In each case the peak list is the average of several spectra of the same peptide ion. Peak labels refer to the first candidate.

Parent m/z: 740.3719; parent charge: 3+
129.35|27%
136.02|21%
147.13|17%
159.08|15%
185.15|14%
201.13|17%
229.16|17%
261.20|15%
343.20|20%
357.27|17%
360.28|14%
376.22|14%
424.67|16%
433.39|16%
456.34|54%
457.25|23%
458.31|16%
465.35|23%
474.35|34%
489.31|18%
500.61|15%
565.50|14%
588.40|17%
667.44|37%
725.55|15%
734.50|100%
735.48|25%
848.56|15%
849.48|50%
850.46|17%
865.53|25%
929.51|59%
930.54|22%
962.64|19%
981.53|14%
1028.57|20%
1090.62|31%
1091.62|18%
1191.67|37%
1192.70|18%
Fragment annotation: y6 (734.50), b8 (929.51), b4 (456.34), y7 (849.48), y11 (1191.67), b6 (667.44), y4 (474.35), y10 (1090.62), y6 M+1 (735.48), b8++ (465.35), b4 M+1 (457.25), b8 M+1 (930.54), imm Y (136.02), b3 (343.20), b9 (1028.57), y8 (962.64), y11 M+1 (1192.70), y10 M+1 (1091.62), y7 M+1 (850.46), y3-H2O (357.27), y1 (147.13), b10++ (565.50)
Best candidate: ARDLPNM[Oxidation]DVTGALDPYVEVK
Assignment confidence: very high
Runners-up: none in contention
Molecular formula: C96H155N25O33S
Monoisotopic mass: 2218.0940 Da
Explained intensity: 69%
Bonds covered: 11 of 19
Stretches of unproven order: A1-D3, P5-N6, M7-D8, G11-A12, P15-Y16, V17-V19

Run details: The sample was prepared from Zea mays. Peptide fragmentation: HCD. Fragment m/z values are accurate only to about 0.5.